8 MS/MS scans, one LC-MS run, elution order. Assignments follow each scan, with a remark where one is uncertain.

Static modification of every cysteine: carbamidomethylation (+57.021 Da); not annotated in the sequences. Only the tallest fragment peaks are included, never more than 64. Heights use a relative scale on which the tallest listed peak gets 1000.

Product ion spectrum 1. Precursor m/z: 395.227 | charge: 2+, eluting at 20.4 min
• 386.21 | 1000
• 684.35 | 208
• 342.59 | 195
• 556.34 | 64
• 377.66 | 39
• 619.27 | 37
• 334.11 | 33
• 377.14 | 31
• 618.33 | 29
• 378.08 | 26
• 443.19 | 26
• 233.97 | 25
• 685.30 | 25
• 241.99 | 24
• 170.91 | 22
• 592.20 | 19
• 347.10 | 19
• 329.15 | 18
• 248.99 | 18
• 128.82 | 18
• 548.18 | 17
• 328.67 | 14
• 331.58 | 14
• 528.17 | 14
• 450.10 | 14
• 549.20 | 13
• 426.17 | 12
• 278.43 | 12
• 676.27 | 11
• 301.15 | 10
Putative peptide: IKSGAADK
Match confidence: 0.60
Peak identities: 443.19 (y5-H2O); 241.99 (b2)

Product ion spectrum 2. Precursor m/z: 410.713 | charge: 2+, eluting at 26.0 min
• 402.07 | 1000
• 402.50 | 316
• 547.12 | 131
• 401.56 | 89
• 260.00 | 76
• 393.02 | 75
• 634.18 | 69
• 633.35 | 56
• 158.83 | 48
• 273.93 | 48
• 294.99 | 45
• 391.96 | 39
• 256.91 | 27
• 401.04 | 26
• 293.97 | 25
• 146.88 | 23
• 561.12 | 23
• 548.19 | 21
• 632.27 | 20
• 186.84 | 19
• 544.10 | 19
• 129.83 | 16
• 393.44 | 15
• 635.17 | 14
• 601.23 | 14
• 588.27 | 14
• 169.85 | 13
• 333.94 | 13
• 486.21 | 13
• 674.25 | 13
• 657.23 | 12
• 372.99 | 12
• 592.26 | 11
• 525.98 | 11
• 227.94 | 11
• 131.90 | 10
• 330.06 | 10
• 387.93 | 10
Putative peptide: WSGTEIK
Match confidence: 0.55
Peak identities: 402.50 (parent-NH3^2); 547.12 (y5); 401.56 (parent-H2O^2); 260.00 (y2); 634.18 (y6); 273.93 (b2); 256.91 (b2-NH3); 146.88 (y1); 561.12 (b5); 548.19 (y5+i); 635.17 (y6+i)

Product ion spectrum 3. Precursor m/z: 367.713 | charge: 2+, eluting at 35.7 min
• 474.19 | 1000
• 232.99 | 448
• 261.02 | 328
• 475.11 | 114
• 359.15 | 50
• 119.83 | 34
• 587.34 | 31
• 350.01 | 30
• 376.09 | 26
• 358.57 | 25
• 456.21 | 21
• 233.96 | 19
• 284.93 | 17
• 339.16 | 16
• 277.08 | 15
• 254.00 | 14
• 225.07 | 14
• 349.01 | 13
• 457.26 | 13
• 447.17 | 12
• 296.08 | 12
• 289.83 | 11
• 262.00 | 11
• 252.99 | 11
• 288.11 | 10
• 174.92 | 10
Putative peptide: unknown

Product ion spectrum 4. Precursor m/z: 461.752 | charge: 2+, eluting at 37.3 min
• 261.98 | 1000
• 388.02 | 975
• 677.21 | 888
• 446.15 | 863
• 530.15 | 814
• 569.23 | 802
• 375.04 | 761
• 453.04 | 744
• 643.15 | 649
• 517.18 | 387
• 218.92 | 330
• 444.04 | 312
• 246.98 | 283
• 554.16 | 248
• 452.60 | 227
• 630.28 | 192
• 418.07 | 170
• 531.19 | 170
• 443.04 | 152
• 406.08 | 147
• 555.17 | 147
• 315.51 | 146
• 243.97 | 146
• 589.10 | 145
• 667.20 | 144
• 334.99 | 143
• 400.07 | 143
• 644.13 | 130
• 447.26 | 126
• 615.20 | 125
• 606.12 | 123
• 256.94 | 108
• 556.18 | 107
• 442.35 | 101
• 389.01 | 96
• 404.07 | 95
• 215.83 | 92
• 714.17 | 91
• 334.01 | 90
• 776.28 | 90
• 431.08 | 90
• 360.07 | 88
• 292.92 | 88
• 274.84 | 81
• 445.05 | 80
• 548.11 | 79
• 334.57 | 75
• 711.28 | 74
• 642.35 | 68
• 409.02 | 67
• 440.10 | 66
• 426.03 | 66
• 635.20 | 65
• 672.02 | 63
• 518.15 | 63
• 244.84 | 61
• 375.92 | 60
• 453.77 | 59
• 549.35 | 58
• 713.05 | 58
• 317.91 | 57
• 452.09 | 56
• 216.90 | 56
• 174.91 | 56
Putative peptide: EYLAAISR
Match confidence: 0.90
Bonds covered: 6 of 7
Peak identities: 261.98 (y2); 446.15 (y4); 530.15 (b5-H2O); 375.04 (y3); 517.18 (y5); 452.60 (parent-H2O^2); 630.28 (y6); 531.19 (b5-H2O+i); 406.08 (b3); 447.26 (y4+i); 776.28 (y7-NH3); 292.92 (b2); 548.11 (b5); 518.15 (y5+i); 375.92 (y3+i); 174.91 (y1)

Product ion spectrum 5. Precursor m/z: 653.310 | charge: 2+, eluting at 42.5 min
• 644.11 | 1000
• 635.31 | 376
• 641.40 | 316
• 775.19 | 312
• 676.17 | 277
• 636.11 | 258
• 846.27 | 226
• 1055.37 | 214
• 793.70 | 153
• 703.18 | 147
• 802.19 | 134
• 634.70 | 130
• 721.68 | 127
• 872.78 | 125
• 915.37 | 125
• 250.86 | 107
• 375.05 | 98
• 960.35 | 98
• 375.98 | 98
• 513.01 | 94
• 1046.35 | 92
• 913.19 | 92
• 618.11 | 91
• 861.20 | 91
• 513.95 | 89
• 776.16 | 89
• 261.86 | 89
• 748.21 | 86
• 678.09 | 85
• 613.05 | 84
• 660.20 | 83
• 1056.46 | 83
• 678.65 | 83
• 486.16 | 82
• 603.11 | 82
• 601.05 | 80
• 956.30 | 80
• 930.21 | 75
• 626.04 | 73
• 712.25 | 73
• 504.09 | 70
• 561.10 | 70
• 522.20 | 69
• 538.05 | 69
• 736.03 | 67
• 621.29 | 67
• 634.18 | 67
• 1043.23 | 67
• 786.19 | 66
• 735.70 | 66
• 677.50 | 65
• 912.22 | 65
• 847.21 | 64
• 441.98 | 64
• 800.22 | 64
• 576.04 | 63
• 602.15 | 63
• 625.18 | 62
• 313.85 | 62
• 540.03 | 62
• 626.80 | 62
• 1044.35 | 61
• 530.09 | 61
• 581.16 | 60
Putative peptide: DGATNADGDILSR as its M+1 isotope
Match confidence: 0.75
Peak identities: 644.11 (parent-H2O^2); 775.19 (y7); 846.27 (y8); 375.05 (y3); 960.35 (y9); 513.01 (b6-NH3); 913.19 (b10-NH3); 776.16 (y7+i); 261.86 (y2); 660.20 (y6); 603.11 (y5); 930.21 (b10); 912.22 (b10-H2O); 847.21 (y8+i); 441.98 (b5-NH3); 800.22 (b9-NH3); 530.09 (b6)

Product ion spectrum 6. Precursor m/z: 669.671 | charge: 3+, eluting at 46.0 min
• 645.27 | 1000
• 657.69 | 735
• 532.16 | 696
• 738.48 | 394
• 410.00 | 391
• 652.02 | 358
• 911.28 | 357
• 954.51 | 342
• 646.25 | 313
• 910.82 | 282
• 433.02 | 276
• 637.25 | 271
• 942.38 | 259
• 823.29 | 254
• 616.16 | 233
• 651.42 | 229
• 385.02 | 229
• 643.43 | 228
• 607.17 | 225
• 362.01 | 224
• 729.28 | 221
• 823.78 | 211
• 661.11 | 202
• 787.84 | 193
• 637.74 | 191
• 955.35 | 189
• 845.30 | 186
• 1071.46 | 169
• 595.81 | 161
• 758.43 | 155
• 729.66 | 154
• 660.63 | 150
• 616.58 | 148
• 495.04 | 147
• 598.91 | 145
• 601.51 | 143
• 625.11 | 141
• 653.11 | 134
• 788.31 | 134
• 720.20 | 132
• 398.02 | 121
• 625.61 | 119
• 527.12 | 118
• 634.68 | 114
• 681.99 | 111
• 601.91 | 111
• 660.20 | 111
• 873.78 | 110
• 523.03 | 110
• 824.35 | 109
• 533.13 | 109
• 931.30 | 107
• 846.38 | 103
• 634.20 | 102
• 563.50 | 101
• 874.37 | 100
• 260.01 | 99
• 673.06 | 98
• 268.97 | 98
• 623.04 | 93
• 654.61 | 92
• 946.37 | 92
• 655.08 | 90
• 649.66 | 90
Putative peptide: not identified

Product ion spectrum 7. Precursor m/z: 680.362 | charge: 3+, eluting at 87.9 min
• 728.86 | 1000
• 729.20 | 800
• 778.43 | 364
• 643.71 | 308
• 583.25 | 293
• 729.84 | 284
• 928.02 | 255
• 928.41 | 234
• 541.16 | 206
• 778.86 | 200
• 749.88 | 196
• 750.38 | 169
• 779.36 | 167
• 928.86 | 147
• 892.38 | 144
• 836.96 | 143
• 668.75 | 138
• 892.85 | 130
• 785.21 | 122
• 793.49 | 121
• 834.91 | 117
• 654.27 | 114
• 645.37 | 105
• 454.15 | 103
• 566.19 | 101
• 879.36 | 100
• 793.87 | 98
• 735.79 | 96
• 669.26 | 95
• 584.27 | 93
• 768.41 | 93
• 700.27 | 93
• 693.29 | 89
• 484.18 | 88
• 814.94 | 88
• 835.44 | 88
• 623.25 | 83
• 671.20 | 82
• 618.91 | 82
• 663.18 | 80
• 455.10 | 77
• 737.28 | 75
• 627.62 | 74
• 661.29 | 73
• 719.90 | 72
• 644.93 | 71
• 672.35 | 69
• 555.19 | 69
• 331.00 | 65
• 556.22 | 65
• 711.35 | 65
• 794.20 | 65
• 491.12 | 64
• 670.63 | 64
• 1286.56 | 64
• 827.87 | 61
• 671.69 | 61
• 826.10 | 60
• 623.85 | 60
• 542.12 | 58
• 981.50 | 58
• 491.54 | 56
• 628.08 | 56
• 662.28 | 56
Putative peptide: no confident match

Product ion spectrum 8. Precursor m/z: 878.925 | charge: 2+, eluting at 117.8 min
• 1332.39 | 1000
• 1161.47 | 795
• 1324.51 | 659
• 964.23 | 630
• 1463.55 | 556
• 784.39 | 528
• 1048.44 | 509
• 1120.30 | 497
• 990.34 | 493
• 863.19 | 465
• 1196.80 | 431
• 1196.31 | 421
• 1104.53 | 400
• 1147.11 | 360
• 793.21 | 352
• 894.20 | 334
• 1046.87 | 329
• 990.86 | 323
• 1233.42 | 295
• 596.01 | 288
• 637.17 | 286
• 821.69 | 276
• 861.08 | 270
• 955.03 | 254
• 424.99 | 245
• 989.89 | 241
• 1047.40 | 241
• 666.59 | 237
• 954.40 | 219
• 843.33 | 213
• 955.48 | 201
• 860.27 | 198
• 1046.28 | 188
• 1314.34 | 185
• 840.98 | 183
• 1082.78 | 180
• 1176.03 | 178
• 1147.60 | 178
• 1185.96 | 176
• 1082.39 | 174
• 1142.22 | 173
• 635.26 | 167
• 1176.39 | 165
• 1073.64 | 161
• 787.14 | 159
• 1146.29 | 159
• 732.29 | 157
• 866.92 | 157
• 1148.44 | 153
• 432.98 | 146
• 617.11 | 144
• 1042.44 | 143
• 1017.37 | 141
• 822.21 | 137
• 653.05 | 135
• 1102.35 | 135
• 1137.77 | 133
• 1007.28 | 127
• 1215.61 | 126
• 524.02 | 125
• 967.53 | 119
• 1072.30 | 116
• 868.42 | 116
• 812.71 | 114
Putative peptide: unidentified

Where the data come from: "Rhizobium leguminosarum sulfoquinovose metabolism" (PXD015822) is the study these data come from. Sample from Rhizobium cf. leguminosarum. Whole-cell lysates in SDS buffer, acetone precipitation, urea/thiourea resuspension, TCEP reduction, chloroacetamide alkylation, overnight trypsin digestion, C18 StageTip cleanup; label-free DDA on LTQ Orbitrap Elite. Sample details: material: whole cell lysate; treatment: sulfoquinovose. Cleavage enzyme: trypsin. The mass spectrometer used was LTQ Orbitrap Elite, with CID as the fragmentation method. Expect fragment mass errors of up to 0.5 m/z.